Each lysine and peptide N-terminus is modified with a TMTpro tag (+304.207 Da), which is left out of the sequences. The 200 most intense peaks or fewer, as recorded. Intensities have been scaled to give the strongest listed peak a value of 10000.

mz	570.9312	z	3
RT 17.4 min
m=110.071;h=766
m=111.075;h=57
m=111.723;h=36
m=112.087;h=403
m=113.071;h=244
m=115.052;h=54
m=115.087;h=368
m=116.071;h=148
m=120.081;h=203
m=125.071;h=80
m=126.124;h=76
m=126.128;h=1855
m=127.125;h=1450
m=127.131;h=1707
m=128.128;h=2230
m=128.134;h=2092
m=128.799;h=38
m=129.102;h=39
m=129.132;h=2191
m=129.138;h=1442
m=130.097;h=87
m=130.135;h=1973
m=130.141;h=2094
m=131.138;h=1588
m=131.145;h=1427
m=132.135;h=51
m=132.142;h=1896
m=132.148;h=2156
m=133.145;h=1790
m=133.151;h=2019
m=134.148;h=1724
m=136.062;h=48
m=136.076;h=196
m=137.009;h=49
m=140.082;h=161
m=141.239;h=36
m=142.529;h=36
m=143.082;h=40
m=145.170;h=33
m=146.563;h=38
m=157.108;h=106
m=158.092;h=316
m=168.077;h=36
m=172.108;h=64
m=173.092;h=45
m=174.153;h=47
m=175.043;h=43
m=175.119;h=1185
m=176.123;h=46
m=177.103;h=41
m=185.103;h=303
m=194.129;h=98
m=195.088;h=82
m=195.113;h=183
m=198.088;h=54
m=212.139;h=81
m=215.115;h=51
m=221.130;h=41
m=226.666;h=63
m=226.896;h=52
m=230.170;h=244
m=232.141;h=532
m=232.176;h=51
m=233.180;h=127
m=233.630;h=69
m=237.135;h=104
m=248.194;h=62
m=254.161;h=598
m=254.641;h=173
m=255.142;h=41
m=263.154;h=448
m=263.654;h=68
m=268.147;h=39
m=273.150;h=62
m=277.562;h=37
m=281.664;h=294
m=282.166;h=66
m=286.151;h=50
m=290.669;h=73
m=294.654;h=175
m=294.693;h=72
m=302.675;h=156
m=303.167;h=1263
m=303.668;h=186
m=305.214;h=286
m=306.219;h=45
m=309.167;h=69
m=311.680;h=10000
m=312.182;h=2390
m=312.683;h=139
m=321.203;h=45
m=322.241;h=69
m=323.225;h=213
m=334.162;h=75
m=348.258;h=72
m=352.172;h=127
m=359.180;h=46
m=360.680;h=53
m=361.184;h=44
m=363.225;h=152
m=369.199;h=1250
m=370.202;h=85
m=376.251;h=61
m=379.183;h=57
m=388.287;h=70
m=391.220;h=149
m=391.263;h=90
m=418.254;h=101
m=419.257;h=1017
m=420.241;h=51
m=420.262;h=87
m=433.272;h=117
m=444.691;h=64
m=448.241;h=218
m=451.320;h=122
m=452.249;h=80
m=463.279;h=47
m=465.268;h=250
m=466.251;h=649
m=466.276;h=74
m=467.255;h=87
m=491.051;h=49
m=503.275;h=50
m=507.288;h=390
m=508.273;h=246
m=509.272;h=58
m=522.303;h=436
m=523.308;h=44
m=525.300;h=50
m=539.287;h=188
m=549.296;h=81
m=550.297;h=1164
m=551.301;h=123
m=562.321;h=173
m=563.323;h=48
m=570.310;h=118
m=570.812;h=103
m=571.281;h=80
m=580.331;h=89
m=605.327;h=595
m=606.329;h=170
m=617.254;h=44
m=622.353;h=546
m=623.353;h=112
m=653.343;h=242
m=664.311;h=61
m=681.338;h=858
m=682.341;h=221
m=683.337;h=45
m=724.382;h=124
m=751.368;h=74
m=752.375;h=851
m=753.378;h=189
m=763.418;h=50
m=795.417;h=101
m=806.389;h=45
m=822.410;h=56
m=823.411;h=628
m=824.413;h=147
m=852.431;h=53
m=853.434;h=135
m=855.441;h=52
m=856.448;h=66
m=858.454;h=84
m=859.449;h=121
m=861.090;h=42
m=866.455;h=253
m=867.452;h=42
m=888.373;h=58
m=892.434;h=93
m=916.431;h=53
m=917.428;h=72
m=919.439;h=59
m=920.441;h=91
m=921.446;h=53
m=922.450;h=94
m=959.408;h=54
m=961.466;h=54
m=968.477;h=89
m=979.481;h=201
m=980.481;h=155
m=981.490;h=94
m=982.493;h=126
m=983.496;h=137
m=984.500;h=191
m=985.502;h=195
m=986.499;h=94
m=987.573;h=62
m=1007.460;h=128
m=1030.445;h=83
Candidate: NMMAAC[Trioxidation]DPRHGR (high)
PTMs: trioxidation on C6
Molecular formula: C60[13C]7H112N22[15N]2O22S3
Monoisotopic mass: 1709.7721 Da
Mass error: -0.2 ppm
Cleavages seen: 10 of 11
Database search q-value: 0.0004
Peaks accounted for: 175.119 y1+, 232.141 y2+, 369.199 y3+, 185.103 y3++, 525.300 y4+, 263.154 y4++, 622.353 y5+, 311.680 y5++, 888.373 y7+, 444.691 y7++, 959.408 y8+, 1030.445 y9+, 419.257 b1+, 550.297 b2+, 681.338 b3+, 752.375 b4+, 823.411 b5+, 157.108 y1-H2O+, 158.092 y1-NH3+, 215.115 y2-NH3+, 352.172 y3-NH3+, 507.288 y4-H2O+, 508.273 y4-NH3+, 254.641 y4-NH3++, 605.327 y5-NH3+, 303.167 y5-NH3++, 360.680 y6-NH3++, 664.311 b3-NH3+, 806.389 b5-NH3+, 391.263 a1+, 522.303 a2+, 653.343 a3+, 724.382 a4+, 795.417 a5+, 115.087 AA-CO internal, 143.082 AA internal, 195.088 HG internal, 254.161 PR internal, 391.220 PRH internal, 448.241 PRHG internal, 110.071 imm H, 112.087 imm R-NH3, 305.214 tag ion, 126.124 reporter, 126.128 reporter, 127.125 reporter, 127.131 reporter, 128.128 reporter, 128.134 reporter, 129.132 reporter, 129.138 reporter, 130.135 reporter, 130.141 reporter, 131.138 reporter, 131.145 reporter, 132.135 reporter, 132.142 reporter, 132.148 reporter, 133.145 reporter, 133.151 reporter, 134.148 reporter, 111.075 imm H 13C, 176.123 y1+ 13C, 255.142 y4-NH3++ 13C, 263.654 y4++ 13C, 303.668 y5-NH3++ 13C, 306.219 tag ion 13C, 312.182 y5++ 13C, 312.683 y5++ 13C2, 361.184 y6-NH3++ 13C, 370.202 y3+ 13C, 420.262 b1+ 13C, 509.272 y4-NH3+ 13C, 523.308 a2+ 13C, 551.301 b2+ 13C, 606.329 y5-NH3+ 13C, 623.353 y5+ 13C, 682.341 b3+ 13C, 753.378 b4+ 13C, 824.413 b5+ 13C

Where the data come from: Taxon: Homo sapiens. Sample conditions: strain: LNCaP; material: nuclear lysate. Enzymatic digestion was performed using trypsin. Precursors were fragmented using HCD; instrument: Orbitrap Exploris 480.